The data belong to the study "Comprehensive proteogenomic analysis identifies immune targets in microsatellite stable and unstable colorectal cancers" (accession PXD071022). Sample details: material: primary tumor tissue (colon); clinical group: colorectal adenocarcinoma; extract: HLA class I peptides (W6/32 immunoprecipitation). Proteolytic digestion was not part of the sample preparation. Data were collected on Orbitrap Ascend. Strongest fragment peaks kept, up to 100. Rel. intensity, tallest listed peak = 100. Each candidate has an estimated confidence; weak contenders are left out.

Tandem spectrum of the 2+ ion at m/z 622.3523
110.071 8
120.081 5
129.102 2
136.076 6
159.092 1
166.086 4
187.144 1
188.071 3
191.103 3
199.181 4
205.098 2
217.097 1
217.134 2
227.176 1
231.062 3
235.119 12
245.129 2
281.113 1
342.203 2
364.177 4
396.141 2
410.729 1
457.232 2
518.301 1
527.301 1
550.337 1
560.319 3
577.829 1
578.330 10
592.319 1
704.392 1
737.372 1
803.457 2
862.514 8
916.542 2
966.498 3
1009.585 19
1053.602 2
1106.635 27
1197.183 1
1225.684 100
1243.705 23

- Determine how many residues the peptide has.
  The peptide has 11 residues.

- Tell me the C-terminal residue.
  Alanine, i.e. A.

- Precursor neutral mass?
  1242.690 Da, from (m/z − 1.00728) × 2.

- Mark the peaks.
  m/z 191.103: y2+
m/z 862.514: y8+
m/z 1009.585: y9+
m/z 1106.635: y10+
m/z 235.119: b2+
m/z 1053.602: b9+
m/z 527.301: b9++
m/z 577.829: b10++
m/z 364.177: b3-H2O+
m/z 518.301: b9-H2O++
m/z 704.392: int PFFGRV
m/z 110.071: imm H
m/z 120.081: imm F

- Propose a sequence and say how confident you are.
  HPFFGRVVLTA - 0.99

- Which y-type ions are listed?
  y2, y8, y9 and y10.